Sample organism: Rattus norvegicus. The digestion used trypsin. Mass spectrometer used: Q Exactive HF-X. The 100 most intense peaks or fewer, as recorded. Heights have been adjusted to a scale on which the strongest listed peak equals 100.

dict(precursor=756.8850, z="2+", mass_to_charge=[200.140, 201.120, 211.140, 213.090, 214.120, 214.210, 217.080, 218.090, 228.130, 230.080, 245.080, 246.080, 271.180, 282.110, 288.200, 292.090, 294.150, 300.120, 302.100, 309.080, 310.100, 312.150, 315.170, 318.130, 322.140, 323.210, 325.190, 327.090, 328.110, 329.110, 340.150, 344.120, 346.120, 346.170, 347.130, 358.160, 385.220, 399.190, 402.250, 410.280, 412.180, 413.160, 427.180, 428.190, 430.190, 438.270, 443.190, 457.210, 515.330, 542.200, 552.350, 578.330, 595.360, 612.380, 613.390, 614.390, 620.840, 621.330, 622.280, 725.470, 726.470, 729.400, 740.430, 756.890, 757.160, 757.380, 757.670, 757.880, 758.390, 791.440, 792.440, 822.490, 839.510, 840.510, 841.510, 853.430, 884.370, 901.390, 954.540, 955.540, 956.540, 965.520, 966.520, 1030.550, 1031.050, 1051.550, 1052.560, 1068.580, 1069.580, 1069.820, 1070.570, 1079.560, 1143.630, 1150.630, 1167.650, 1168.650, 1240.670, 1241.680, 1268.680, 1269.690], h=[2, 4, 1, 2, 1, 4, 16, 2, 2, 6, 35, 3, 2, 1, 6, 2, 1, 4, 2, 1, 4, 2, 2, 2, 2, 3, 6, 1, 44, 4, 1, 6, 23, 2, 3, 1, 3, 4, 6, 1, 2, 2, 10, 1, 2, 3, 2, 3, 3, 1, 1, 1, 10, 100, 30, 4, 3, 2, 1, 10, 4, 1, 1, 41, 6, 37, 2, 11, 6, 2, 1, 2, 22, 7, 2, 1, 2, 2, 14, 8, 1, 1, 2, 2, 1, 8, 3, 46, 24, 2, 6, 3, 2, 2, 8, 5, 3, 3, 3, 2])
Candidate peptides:
  DETVNDNIPLNLR [99%]
Modified residues: none
Molecular formula: C63H105N19O24
Share of listed intensity explained: 70%
Bond coverage: 10 of 12
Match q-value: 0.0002
Protein: Fibrinogen beta chain (Fgb, P14480)
Position in protein: 172-184
Cleavage: one end was not made by the enzyme
Matched peaks:
| m/z | ion |
|---|---|
| 214.120 | internal-VN |
| 217.080 | a(2) |
| 245.080 | b(2) |
| 271.180 | y(2)-NH3 |
| 288.200 | y(2) |
| 318.130 | a(3) |
| 325.190 | internal-NIP |
| 328.110 | b(3)-H2O |
| 329.110 | b(3)-H2O iso1 |
| 344.120 | internal-NDN |
| 346.120 | b(3) |
| 385.220 | y(3)-NH3 |
| 402.250 | y(3) |
| 427.180 | b(4)-H2O |
| 430.190 | internal-TVND |
| 438.270 | internal-NIPL |
| 443.190 | internal-VNDN |
| 515.330 | y(4) |
| 542.200 | b(5)-NH3 |
| 595.360 | y(5)-NH3 |
| 612.380 | y(5) |
| 725.470 | y(6) |
| 726.470 | y(6) iso1 |
| 756.890 | p²⁺ |
| 822.490 | y(7)-NH3 |
| 839.510 | y(7) |
| 840.510 | y(7) iso1 |
| 841.510 | y(7) iso2 |
| 884.370 | b(8)-NH3 |
| 901.390 | b(8) |
| 954.540 | y(8) |
| 955.540 | y(8) iso1 |
| 956.540 | y(8) iso2 |
| 1051.550 | y(9)-NH3 |
| 1052.560 | y(9)-NH3 iso1 |
| 1068.580 | y(9) |
| 1069.580 | y(9) iso1 |
| 1150.630 | y(10)-NH3 |
| 1167.650 | y(10) |
| 1168.650 | y(10) iso1 |
| 1268.680 | y(11) |
| 1269.690 | y(11) iso1 |